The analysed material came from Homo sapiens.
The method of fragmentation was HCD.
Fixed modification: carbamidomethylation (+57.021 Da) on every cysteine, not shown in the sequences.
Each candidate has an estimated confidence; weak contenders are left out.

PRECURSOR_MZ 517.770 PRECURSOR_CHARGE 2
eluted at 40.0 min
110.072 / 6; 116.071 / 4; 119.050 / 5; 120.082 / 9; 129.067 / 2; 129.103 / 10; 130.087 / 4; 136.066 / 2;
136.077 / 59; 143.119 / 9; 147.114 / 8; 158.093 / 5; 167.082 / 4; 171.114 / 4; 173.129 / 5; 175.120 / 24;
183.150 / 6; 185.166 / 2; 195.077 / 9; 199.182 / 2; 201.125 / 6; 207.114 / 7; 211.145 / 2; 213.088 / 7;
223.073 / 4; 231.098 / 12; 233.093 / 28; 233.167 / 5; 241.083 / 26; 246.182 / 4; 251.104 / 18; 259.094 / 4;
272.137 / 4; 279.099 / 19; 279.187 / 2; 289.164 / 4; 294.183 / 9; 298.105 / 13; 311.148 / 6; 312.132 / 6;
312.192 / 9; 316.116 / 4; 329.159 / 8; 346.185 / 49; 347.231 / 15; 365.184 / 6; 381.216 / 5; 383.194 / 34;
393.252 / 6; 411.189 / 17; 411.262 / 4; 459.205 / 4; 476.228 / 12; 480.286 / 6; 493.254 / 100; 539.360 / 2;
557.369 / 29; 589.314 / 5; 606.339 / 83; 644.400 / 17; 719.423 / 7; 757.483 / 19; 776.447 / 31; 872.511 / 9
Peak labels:
| m/z | ion |
|---|---|
| 175.120 | y1 |
| 289.164 | y2 |
| 346.185 | y3 |
| 493.254 | y4 |
| 606.339 | y5 |
| 719.423 | y6 |
| 776.447 | y7 |
| 259.094 | b2 |
| 316.116 | b3 |
| 158.093 | y1-NH3 |
| 272.137 | y2-NH3 |
| 329.159 | y3-NH3 |
| 476.228 | y4-NH3 |
| 589.314 | y5-NH3 |
| 241.083 | b2-H2O |
| 298.105 | b3-H2O |
| 411.189 | b4-H2O |
| 231.098 | a2 |
| 143.119 | int(GL-CO) |
| 171.114 | int(GL) |
| 120.082 | imm F |
First choice: EEGLLFGNR
How sure: firm
Modified residues: none
Elemental formula: C45H71N13O15
Bond coverage: 7 of 8
Protein's organism: Homo sapiens
Observed mass: 1033.525 Da
Order taken from the database: none